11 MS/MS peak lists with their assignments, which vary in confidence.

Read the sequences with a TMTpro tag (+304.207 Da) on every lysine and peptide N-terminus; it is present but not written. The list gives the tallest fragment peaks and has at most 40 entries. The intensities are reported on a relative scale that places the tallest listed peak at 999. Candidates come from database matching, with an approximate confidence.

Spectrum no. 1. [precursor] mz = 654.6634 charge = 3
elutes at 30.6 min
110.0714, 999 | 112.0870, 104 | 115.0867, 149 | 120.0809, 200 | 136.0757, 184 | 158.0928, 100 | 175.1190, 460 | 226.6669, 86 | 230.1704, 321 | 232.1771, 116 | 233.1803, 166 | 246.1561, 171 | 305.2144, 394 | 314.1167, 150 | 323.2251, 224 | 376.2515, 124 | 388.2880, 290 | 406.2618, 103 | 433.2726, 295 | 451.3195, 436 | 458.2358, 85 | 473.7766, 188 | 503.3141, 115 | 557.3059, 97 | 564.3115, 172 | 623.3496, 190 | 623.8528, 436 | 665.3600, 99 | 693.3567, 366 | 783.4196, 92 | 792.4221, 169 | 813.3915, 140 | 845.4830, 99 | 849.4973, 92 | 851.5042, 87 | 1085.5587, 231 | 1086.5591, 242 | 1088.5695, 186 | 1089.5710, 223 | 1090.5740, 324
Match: unknown

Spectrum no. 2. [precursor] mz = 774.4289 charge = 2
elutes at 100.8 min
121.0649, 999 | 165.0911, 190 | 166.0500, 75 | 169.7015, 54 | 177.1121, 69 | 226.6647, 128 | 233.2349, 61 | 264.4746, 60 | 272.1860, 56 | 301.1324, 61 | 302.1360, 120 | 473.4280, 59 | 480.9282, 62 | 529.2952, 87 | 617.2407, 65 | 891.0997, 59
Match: no reliable match

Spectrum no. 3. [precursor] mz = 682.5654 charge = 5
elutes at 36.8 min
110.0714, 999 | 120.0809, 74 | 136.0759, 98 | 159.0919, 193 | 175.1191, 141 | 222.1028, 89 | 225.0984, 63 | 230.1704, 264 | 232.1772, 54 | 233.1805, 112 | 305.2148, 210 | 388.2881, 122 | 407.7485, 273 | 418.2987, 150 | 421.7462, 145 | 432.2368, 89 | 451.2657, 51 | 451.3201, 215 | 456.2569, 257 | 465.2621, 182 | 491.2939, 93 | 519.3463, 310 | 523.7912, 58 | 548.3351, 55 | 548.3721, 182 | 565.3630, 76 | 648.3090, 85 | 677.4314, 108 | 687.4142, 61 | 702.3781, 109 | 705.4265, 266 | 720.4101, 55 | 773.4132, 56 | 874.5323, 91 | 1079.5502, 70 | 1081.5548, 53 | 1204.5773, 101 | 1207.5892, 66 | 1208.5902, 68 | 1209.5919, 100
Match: not identified

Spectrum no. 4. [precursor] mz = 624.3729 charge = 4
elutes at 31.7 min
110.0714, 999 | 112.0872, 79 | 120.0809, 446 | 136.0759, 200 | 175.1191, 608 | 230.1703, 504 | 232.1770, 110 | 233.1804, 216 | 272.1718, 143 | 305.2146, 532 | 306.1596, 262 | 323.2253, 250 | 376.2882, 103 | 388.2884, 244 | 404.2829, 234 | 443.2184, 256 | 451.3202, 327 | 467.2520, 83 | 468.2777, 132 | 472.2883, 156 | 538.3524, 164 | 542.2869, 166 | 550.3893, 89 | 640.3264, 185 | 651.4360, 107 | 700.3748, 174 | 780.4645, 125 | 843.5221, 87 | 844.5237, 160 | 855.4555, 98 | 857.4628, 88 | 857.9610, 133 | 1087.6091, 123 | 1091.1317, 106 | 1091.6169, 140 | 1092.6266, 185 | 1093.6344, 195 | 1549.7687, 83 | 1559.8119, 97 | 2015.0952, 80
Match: unknown

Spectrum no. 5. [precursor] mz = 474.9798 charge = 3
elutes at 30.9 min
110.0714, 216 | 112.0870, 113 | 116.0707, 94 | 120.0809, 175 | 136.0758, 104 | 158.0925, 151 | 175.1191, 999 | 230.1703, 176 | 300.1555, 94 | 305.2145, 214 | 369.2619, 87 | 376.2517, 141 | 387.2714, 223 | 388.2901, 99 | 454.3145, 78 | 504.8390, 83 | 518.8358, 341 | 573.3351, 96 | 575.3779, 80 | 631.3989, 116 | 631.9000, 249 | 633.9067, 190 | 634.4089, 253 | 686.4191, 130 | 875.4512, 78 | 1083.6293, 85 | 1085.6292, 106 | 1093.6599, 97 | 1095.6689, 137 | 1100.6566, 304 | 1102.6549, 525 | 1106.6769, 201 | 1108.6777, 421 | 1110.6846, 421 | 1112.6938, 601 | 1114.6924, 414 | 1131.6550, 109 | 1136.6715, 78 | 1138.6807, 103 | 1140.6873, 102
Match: KIGELVR (prob. 0.95)
Cleavages seen: 6 of 6; Protein's organism: Homo sapiens
Interpreted peaks:
- Imm-R-NH3, 112.09
- y1-NH3+, 158.09
- y1+, 175.12
- internal IGE, 300.16
- whole tag, 305.21
- b1++, 369.26
- y3+, 387.27
- b3++, 454.31
- b4++, 518.84
- y5+, 573.34
- b5++, 575.38
- y6+, 686.42

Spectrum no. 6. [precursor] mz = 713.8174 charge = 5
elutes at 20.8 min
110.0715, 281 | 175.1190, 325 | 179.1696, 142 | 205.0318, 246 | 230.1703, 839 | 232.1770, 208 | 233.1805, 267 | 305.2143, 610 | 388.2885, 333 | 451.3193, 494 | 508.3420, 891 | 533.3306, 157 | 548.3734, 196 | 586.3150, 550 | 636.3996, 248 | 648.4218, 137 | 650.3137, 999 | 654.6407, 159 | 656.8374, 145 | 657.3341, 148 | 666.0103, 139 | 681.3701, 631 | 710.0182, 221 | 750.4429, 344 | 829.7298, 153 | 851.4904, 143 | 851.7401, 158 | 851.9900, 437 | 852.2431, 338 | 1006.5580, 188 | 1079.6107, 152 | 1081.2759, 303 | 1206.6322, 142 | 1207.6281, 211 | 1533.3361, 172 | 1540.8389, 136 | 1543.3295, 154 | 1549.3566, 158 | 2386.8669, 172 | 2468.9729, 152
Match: not identified

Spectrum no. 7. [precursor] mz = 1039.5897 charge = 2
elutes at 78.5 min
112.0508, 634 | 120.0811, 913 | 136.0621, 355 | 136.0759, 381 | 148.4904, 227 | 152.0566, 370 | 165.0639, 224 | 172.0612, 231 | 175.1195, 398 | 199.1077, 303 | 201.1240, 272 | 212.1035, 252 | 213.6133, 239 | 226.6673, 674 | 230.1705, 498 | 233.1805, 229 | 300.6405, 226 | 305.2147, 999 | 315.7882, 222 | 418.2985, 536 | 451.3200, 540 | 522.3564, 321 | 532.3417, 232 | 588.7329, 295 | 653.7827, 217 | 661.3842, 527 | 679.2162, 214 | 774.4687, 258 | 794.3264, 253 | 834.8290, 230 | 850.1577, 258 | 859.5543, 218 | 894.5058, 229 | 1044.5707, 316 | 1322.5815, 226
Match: LNEILFPFYDAK (prob. 0.85)
Cleavages seen: 7 of 11; Protein's organism: Homo sapiens
Interpreted peaks:
- Imm-F, 120.08
- Imm-Y, 136.08
- whole tag, 305.21
- b1+, 418.30
- y1+, 451.32
- y2+, 522.36
- b2+, 532.34
- b3+, 661.38
- b4+, 774.47
- y6+, 1044.57

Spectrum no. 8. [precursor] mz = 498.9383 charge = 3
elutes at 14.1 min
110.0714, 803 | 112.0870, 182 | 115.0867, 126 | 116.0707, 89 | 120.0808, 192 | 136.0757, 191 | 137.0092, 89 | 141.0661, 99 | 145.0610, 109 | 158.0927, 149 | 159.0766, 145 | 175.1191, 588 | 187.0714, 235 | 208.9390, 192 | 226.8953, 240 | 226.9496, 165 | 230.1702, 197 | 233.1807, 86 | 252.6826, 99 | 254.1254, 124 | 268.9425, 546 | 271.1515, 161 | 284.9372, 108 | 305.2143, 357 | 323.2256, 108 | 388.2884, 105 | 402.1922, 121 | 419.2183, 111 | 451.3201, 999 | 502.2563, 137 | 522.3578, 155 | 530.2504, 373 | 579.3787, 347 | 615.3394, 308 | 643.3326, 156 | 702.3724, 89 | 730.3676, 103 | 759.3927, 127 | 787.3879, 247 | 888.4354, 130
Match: no confident match

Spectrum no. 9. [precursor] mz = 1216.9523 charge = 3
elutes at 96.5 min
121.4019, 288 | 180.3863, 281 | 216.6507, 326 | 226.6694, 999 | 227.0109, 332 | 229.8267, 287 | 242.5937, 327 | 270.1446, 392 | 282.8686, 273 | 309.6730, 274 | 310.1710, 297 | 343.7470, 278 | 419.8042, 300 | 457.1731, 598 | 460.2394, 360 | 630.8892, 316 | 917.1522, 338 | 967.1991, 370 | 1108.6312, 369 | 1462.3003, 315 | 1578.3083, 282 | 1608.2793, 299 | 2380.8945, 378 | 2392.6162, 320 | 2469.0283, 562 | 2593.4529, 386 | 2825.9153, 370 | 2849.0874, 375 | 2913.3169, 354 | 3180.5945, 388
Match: no confident match

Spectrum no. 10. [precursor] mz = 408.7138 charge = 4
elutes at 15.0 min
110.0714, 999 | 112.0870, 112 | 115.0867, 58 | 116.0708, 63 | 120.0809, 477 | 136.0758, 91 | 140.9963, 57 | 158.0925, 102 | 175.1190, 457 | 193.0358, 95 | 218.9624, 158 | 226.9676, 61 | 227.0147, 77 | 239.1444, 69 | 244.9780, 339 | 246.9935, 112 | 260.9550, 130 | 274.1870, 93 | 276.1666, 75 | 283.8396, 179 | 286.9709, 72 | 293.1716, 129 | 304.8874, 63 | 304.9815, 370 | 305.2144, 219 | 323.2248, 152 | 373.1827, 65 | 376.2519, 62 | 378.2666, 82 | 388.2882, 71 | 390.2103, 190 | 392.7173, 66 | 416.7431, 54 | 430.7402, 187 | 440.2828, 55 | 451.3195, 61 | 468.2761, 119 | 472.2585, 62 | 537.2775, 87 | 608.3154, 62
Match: RRM[Oxidation]EMAFNTR (prob. 0.40) or RRMEM[Oxidation]AFNTR (prob. 0.35)
These differ only in where the modification sits.
Interpreted peaks, taking the likeliest candidate:
- Imm-R-NH3, 112.09
- Imm-F, 120.08
- y1-NH3+, 158.09
- y1+, 175.12
- y2+, 276.17
- whole tag, 305.21
- y3-NH3+, 373.18
- y3+, 390.21
- p-CH4SO++++, 392.72
- y4+, 537.28
- y5+, 608.32

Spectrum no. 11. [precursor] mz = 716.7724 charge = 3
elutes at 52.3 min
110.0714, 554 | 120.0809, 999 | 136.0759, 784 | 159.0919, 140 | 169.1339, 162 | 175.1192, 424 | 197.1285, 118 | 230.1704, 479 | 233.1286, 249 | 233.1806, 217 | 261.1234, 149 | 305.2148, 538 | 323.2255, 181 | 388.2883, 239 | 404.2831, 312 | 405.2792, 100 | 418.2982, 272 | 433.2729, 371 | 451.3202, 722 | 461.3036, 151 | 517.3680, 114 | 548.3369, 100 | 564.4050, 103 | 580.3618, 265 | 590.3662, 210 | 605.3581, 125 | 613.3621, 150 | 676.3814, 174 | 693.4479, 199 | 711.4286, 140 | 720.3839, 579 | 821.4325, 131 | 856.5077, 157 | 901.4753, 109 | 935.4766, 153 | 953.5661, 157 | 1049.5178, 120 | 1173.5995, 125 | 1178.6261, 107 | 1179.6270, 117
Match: KVVEDIEYLK (prob. 0.80)
Interpreted peaks:
- Imm-Y, 136.08
- whole tag, 305.21
- y1+, 451.32
- y2+, 564.41
- b5++, 590.37
- b7++, 711.43
- y4+, 856.51

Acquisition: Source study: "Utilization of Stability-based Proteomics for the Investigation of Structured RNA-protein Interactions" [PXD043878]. organism=Homo sapiens. Proteins were proteolysed with trypsin. Acquisition: HCD on Orbitrap Exploris 480.